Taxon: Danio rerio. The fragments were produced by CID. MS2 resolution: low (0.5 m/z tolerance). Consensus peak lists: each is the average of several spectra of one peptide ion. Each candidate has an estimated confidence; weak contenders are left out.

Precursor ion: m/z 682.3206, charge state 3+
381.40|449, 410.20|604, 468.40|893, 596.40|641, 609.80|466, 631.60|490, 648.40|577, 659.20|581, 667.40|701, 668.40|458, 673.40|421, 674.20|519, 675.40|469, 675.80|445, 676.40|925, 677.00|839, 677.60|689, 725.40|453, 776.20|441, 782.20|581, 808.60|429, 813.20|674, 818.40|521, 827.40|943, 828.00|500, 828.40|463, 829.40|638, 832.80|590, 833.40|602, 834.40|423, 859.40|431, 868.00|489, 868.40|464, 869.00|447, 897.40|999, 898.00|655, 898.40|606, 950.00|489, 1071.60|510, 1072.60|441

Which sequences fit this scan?
YFVSQGFELFC(+57.02)AQSFSK (0.99)

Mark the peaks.
381.40 = y3, 410.20 = b3, 468.40 = y4, 596.40 = y5, 609.80 = b10++, 667.40 = y6, 676.40 = prec-H2O+++, 725.40 = b12++, 818.40 = y14++, 827.40 = y7, 829.40 = b7, 868.00 = y15++, 950.00 = b16++, 1071.60 = b9, 1072.60 = b9 iso1

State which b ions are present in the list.
b3, b7, b9, b10, b12 and b16.